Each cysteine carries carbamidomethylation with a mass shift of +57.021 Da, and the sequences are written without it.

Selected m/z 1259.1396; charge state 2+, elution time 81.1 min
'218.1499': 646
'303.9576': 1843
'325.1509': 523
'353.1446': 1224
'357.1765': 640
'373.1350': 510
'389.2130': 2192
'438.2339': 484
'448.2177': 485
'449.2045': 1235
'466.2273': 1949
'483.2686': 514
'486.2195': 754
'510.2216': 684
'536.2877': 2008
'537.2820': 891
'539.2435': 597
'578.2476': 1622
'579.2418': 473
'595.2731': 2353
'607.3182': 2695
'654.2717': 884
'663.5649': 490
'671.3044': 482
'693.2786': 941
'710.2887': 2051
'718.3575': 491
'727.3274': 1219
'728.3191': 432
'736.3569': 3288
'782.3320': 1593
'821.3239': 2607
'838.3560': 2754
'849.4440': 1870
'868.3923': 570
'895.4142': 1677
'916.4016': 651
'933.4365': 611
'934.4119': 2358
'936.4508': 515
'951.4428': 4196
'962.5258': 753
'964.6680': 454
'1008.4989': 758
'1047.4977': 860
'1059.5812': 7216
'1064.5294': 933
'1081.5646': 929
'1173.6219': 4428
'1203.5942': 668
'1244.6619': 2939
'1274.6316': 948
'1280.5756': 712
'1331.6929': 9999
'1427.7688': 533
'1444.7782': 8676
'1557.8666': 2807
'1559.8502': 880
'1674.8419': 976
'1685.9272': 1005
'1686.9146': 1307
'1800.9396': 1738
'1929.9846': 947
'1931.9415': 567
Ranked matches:
1. M[+15.9949]QGTLEDQIIQANPLLEAFGNAK, 0.90
PTMs: oxidation on M1
Formula: C109H177N29O37S
Error: +2.6 ppm
Intensity explained: 28%
Backbone bonds with an ion: 9 of 22
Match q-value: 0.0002
Protein match: Myosin, heavy polypeptide 13, skeletal muscle (Myh13, B1AR69)
Location: 214-236
Species: Mus musculus
Measured neutral mass: 2516.265 Da
Labelled peaks: 218.15 y2; 357.18 int. DQI; 373.14 int. EDQ; 389.21 y4; 486.22 int. LEDQ; 607.32 y6; 727.33 b7-CH4SO; 736.36 y7; 849.44 y8; 962.53 y9; 1059.58 y10; 1173.62 y11; 1244.66 y12

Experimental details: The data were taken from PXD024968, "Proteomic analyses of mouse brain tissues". Source organism: Mus musculus. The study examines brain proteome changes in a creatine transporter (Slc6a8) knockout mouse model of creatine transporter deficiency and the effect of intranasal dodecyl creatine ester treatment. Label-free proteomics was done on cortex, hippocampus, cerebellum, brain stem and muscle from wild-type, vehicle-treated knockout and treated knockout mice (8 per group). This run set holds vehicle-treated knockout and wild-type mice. The protease used was trypsin. Precursors were fragmented using HCD; instrument: Q Exactive HF.